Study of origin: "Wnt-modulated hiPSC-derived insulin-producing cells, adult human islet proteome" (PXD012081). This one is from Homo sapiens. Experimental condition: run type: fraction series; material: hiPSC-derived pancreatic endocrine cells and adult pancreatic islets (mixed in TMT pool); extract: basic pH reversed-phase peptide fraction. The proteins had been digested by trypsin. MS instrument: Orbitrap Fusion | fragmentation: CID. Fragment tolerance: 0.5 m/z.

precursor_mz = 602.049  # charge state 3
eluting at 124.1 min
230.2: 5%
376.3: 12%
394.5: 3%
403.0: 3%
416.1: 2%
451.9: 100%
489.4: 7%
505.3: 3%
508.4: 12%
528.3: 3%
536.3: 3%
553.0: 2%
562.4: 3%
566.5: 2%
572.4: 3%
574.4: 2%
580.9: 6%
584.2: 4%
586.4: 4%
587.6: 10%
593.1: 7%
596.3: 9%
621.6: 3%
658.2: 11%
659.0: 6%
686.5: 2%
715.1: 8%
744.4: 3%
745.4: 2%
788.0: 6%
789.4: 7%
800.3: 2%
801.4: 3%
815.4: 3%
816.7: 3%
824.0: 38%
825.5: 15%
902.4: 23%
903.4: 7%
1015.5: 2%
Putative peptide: [TMT6plex]-SK[TMT6plex]LDIWNIK[TMT6plex]
P(correct): 99%
Elemental formula: C76[13C]12H145N16[15N]3O20
Calculated mass: 1803.1227 Da
Share of listed intensity explained: 55%
Backbone bonds with an ion: 4 of 8
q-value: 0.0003
Protein match: Nesprin-2 (SYNE2, Q8WXH0)
Location: 500-508
Protein's organism: Homo sapiens
Measured neutral mass: 1803.125 Da
Order not fixed by the main ion series: K2-I5, W6-N7
Fragment annotation:
230.2: 5% "unassigned"
376.3: 12% "y1"
394.5: 3% "unassigned"
403.0: 3% "unassigned"
416.1: 2% "unassigned"
451.9: 100% "y5++ or b4++"
489.4: 7% "y2"
505.3: 3% "unassigned"
508.4: 12% "b5++"
528.3: 3% "unassigned"
536.3: 3% "unassigned"
553.0: 2% "unassigned"
562.4: 3% "unassigned"
566.5: 2% "unassigned"
572.4: 3% "unassigned"
574.4: 2% "unassigned"
580.9: 6% "unassigned"
584.2: 4% "unassigned"
586.4: 4% "unassigned"
587.6: 10% "unassigned"
593.1: 7% "unassigned"
596.3: 9% "precursor-H2O+++"
621.6: 3% "unassigned"
658.2: 11% "b7++"
659.0: 6% "unassigned"
686.5: 2% "unassigned"
715.1: 8% "b8++"
744.4: 3% "y8++"
745.4: 2% "unassigned"
788.0: 6% "unassigned"
789.4: 7% "y4"
800.3: 2% "unassigned"
801.4: 3% "unassigned"
815.4: 3% "unassigned"
816.7: 3% "unassigned"
824.0: 38% "unassigned"
825.5: 15% "unassigned"
902.4: 23% "y5 or b4"
903.4: 7% "unassigned"
1015.5: 2% "b5"